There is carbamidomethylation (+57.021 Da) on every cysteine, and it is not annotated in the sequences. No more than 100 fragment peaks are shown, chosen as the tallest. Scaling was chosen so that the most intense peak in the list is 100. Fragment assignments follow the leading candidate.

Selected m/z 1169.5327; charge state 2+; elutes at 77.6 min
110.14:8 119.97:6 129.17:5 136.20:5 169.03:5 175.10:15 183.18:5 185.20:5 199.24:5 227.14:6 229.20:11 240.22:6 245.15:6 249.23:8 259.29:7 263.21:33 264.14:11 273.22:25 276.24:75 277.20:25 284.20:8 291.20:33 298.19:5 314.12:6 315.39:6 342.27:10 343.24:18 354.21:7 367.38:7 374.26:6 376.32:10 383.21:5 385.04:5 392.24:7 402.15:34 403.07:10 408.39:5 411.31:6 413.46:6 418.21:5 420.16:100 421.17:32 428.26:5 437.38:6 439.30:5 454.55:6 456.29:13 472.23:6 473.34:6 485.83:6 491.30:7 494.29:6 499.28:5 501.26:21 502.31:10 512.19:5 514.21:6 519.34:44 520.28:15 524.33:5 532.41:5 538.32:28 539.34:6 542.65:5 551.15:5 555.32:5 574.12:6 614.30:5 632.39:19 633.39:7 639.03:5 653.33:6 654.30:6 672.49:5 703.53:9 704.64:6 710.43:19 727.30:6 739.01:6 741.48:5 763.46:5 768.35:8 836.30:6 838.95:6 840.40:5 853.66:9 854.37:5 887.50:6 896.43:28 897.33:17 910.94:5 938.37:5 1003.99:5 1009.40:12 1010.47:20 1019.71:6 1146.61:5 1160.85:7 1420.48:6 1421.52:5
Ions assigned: 110.14 is imm(H); 175.10 is y1; 276.24 is y2; 374.26 is y3-NH3; 538.32 is y4; 539.34 is y4+i; 633.39 is b5; 653.33 is y5; 710.43 is y13^2; 853.66 is y16^2; 896.43 is y8; 897.33 is y8+i; 1009.40 is y9; 1146.61 is y10
Match: (carb)-TFEVLATNGDTHLGGEDFDTR - strong, 85%; or none of these - very weak, 15%
PTMs: carbamylation on the N-terminus | Formula: C99H148N28O38 | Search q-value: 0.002 | Stretches of unproven order: T1-L5, A6-N8, G9-T11, G14-E16, F18-D19

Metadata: Origin (species): Salmonella phage SPN3US. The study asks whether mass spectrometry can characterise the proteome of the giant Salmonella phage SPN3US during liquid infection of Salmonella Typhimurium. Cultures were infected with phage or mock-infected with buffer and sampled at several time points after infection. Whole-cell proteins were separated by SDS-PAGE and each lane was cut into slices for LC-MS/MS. Sample details: material: cells; medium: M9CA medium with glucose. Proteolysis: trypsin. Instrument = Orbitrap Fusion Lumos. MS2 resolution: low (0.5 m/z tolerance).